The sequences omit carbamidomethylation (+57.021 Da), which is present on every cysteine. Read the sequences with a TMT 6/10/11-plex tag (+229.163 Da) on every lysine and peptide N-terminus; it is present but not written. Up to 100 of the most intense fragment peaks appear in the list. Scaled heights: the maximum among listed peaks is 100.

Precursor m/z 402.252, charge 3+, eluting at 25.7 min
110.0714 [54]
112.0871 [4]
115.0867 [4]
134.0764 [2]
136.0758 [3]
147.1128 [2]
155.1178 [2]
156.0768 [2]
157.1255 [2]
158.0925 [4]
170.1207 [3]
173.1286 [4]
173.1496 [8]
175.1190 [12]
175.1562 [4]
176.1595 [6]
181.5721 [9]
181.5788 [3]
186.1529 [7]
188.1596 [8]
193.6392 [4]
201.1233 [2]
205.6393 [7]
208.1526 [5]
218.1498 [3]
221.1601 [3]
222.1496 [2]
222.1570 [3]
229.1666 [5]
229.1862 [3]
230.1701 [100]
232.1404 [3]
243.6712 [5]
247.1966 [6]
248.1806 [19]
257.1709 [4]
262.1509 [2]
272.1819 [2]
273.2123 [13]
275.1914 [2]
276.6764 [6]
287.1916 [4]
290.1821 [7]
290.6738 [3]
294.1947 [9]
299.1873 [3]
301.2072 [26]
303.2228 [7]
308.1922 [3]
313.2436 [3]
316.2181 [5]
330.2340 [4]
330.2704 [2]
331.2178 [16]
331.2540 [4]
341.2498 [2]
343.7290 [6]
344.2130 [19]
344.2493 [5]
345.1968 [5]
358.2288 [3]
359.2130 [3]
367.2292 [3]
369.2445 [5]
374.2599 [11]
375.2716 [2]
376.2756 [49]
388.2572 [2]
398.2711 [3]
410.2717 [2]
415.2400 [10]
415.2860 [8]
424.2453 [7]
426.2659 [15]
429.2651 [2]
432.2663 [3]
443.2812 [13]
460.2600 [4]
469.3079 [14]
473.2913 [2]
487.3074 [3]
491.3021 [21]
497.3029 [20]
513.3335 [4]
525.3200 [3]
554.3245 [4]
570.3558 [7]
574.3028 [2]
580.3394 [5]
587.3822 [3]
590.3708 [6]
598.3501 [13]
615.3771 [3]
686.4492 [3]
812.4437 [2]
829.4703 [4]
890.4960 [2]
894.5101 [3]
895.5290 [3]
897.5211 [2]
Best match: RGATVDK
Estimated confidence: probable, 95%
Modifications: only the fixed ones; Calculated mass: 1203.7341 Da; Explained intensity: 35%; Cleavages seen: 5 of 6; Protein: Pre-mRNA-processing-splicing factor 8 (Prpf8, Q99PV0); Position in protein: 763-769; Neutral mass: 1203.734 Da
What each peak is: 230.1701 intact tag; 376.2756 y1; 491.3021 y2; 497.3029 b3-NH3; 426.2659 b2-NH3; 598.3501 b4-NH3; 415.2400 b6²⁺; 590.3708 y3; 193.6392 b1²⁺; 112.0871 imm R-NH3; 829.4703 b6; 587.3822 a4; 299.1873 b4-H2O²⁺; 308.1922 b4²⁺; 615.3771 b4; 812.4437 b6-NH3; 473.2913 y2-H2O; 222.1496 b2²⁺

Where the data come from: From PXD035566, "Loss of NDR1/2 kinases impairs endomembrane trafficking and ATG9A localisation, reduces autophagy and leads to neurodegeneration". The sample under study is from Mus musculus. Experimental condition: strain: C57BL/6J background; material: hippocampus; time: postnatal day 20; extract: total proteome (phospho-enrichment flow-through), high-pH reversed-phase fraction; tmt mix: 5 control and 5 Ndr1/2 double knockout hippocampi; fraction: high-pH fraction 4. The enzyme used for digestion was trypsin. The measurements used Orbitrap Eclipse as the mass spectrometer and HCD for fragmentation.